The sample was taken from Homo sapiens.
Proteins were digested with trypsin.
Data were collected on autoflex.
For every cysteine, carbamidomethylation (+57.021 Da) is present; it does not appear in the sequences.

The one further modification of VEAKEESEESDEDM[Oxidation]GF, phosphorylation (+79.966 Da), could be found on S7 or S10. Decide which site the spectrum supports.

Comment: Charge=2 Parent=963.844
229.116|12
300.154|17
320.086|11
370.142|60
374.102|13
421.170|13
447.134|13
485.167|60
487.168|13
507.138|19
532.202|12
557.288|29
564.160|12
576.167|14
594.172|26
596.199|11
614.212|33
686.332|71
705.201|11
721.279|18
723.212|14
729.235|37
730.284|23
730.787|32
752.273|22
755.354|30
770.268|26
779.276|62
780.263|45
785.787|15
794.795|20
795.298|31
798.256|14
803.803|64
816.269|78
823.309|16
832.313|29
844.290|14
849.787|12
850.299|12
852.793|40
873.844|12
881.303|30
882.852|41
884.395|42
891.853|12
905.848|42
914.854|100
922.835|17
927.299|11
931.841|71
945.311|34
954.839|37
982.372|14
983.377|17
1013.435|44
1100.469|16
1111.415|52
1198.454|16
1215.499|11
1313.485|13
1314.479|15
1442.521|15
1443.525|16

A fit to y7 at 816.269, y8 at 945.311 and b9 at 1111.415 is obtained with S7 and not with S10. The modification is assigned to S7: VEAKEES[Phospho]EESDEDM[Oxidation]GF.

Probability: 99%
Fragment annotation: 370.142 (y3); 485.167 (y4); 614.212 (y5); 729.235 (y6); 816.269 (y7); 945.311 (y8); 849.787 (y14²⁺); 229.116 (b2); 300.154 (b3); 557.288 (b5); 686.332 (b6); 982.372 (b8); 1111.415 (b9); 1198.454 (b10); 1313.485 (b11); 1442.521 (b12); 779.276 (b13²⁺); 852.793 (b14²⁺); 881.303 (b15²⁺); 421.170 (y4-CH4SO); 596.199 (y5-H2O); 752.273 (y7-CH4SO); 798.256 (y7-H2O); 927.299 (y8-H2O); 755.354 (b7-H3PO4); 884.395 (b8-H3PO4); 1013.435 (b9-H3PO4); 1100.469 (b10-H3PO4); 1215.499 (b11-H3PO4); 730.284 (b13-H3PO4²⁺); 770.268 (b13-H2O²⁺); 803.803 (b14-H3PO4²⁺); 832.313 (b15-H3PO4²⁺); 914.854 (precursor-H3PO4²⁺); 931.841 (precursor-CH4SO²⁺); 954.839 (precursor-H2O²⁺); 447.134 (int. SDED); 507.138 (int. DEDM[Oxidation]); 730.787 (b13-H3PO4²⁺ isotope); 1314.479 (b11 isotope); 1443.525 (b12 isotope)